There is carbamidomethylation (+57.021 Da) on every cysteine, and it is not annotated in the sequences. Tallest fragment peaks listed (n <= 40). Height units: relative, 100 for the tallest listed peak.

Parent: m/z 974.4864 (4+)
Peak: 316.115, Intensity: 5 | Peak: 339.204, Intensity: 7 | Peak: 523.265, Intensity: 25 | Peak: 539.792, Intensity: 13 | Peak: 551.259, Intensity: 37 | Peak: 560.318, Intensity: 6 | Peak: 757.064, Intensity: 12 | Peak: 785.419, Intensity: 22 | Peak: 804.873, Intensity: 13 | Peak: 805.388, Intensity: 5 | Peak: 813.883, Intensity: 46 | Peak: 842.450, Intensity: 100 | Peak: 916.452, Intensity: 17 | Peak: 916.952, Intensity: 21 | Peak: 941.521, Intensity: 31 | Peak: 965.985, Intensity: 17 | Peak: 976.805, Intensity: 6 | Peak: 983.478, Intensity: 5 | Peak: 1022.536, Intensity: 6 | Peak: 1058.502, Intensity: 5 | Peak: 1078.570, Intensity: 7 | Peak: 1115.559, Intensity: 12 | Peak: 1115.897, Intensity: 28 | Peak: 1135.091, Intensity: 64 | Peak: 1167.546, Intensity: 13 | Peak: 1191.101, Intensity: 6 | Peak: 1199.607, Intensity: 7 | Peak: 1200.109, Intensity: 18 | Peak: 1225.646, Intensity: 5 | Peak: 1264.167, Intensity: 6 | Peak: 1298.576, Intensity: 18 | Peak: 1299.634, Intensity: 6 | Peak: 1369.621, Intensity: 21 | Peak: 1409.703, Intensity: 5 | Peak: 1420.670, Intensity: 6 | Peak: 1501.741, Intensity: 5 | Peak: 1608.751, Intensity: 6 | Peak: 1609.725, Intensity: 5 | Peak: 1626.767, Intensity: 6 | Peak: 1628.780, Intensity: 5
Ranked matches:
  LADNHPGFESVMAKEPQLVTTQFEFHVGPQGAVGTR (90%)
PTMs: none; Calculated mass: 3893.9159 Da; Precursor error: +0.2 ppm; Explained intensity: 92%; Cleavages seen: 16 of 35; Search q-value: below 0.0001; From protein: Periplasmic binding protein (Pden_2980, A1B6B9); Position in protein: 89-124
Peak labels: y6 560.318, y8 +PQ 785.419, y9 +G 842.450, y10 +V 941.521, y11 +H 1078.570, y11(2+) 539.792, y12 +F 1225.646, y14 +FE 1501.741, y17(2+) +TTQ 916.452, y18(2+) +V 965.985, y19(2+) +L 1022.536, y21(2+) +PQ 1135.091, y21(3+) 757.064, y22(2+) +E 1199.607, y31(3+) 1115.559, b5 551.259, b11 1167.546, b12 +M 1298.576, b13 +A 1369.621, b15 +KE 1626.767, b15(2+) 813.883, y22-NH3(2+) 1191.101, b15-H2O 1608.751, b15-NH3 1609.725, b15-H2O(2+) 804.873, a5 523.265, internal PQL 339.204, y17(2+) iso1 916.952, y31(3+) iso1 1115.897, y22(2+) iso1 1200.109

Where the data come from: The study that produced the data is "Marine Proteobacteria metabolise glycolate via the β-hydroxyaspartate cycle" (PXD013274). Source species: Paracoccus denitrificans PD1222. Sample conditions: strain: PD1222; material: cells; time: mid-exponential phase; extract: SDS lysate, tryptic peptides (SP3). Proteins were digested with trypsin. The data come from Q Exactive.